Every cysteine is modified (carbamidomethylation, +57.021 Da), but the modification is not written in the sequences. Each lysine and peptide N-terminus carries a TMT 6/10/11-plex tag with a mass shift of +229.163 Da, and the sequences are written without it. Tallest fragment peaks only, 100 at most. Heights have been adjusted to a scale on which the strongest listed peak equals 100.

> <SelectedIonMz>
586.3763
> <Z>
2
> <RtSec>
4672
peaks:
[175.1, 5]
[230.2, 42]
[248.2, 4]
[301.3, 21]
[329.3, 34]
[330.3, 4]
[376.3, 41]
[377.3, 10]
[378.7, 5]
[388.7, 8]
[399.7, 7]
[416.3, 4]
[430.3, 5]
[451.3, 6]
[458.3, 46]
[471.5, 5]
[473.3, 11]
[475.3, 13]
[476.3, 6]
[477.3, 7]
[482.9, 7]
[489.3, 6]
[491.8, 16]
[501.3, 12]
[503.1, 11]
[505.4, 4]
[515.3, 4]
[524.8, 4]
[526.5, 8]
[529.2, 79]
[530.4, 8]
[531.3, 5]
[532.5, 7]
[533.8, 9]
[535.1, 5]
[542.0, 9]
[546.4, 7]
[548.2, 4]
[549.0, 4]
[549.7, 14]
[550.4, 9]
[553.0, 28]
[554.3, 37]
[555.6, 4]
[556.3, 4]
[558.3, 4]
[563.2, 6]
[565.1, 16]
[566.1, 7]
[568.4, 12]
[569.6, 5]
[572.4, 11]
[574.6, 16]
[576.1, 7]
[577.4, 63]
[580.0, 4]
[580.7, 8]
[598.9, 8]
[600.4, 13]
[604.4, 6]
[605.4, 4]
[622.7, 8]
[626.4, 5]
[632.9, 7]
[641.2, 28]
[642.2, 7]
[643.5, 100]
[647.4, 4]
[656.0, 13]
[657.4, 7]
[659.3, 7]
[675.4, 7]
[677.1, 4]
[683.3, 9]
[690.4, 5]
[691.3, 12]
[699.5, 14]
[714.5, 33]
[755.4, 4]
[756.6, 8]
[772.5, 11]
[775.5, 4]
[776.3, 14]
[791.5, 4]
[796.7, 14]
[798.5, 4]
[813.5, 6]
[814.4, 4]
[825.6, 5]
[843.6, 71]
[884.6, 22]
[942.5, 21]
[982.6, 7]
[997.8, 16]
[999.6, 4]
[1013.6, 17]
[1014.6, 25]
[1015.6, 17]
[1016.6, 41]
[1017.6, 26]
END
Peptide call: VEAPGLK
Certainty: favoured
Observed mass: 1170.738 Da
Ion assignments: 301.3 -> a1, 329.3 -> b1, 376.3 -> y1, 377.3 -> y1 13C, 430.3 -> a2, 458.3 -> b2, 489.3 -> y2, 501.3 -> a3, 529.2 -> b3, 530.4 -> b3 13C, 546.4 -> y3, 577.4 -> parent-18(2+), 643.5 -> y4, 683.3 -> b5, 714.5 -> y5, 825.6 -> y6-18, 843.6 -> y6

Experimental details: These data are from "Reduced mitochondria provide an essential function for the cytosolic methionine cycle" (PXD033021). The sample comes from Paratrimastix pyriformis. Digestion of the proteins employed trypsin. The peptide ions were fragmented by CID; the mass spectrometer was Orbitrap Fusion. Fragment tolerance: 0.5 m/z.